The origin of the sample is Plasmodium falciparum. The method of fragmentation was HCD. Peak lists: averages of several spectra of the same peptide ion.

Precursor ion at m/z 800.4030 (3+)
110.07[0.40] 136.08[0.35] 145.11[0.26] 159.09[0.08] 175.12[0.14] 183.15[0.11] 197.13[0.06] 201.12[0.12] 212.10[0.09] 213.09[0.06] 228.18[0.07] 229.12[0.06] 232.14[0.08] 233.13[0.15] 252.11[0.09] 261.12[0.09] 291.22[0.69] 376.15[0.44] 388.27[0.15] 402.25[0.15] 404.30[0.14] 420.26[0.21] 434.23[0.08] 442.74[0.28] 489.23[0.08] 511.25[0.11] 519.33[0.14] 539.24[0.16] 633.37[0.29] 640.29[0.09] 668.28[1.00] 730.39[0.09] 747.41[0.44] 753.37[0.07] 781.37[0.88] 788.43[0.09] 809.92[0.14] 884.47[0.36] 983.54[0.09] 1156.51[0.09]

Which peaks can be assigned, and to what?
H immonium 110.07
Y immonium 136.08
cleaved tag 145.11
int. DI-CO 201.12
int. DI 229.12
b1 232.14
int. PY-CO 233.13
int. HN 252.11
int. PY 261.12
y1 291.22
int. PYD 376.15
y2-H2O 402.25
y2 420.26
y6-NH3²⁺ 434.23
y6²⁺ 442.74
int. IPYD 489.23
a3 511.25
y3 519.33
b3 539.24
y4 633.37
a4 640.29
b4 668.28
y5-NH3 730.39
y5 747.41
a5 753.37
b5 781.37
y12²⁺ 809.92
y6 884.47
y7 983.54
b8 1156.51

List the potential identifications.
(itraq4)-SC(cam)FEIPYDIFVHNNVEK(itraq4) [99%]

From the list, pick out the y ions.
y1, y2, y3, y4, y5, y6, y7 and y12.

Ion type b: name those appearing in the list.
b1, b3, b4, b5 and b8.

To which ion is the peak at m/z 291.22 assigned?
You are looking at y1 at m/z 291.22, which corresponds to the last residue (K), charge 1+.